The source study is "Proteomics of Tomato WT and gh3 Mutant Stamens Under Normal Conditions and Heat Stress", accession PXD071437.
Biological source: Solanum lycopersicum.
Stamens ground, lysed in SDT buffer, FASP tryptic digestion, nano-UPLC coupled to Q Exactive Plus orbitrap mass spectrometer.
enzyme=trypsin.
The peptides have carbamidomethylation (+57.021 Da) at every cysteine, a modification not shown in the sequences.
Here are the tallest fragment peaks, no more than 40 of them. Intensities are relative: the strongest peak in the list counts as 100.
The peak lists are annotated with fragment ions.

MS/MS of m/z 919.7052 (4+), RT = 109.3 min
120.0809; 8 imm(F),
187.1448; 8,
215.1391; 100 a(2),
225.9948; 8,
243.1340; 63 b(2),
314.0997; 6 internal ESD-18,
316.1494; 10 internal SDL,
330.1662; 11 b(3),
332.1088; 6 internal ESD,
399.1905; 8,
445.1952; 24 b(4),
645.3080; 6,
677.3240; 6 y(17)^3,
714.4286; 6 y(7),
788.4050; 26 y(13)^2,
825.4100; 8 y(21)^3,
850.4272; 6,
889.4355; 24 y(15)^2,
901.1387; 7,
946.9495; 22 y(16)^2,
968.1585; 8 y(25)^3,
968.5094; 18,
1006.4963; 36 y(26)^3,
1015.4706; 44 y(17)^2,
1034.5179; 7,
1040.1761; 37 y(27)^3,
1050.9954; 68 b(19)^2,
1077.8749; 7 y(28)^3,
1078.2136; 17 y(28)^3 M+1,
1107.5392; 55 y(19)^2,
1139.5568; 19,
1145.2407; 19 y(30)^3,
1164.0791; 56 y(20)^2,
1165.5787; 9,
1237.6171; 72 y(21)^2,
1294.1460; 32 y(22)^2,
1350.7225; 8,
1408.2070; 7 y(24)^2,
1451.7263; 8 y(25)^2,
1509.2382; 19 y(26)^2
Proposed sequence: LESDLTDSDLLFLLAHDSDEFNRWEAGQVLAR
How sure: 0.99
Modified residues: none; Theoretical neutral mass: 3674.7853 Da; Precursor mass error: +1.7 ppm; Explained intensity: 89%; Bond coverage: 16 of 31; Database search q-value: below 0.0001; Source protein: Peptidase M1 alanyl aminopeptidase C-terminal domain-containing protein (A0A3Q7HW79); Species: Solanum lycopersicum; Observed mass: 3674.792 Da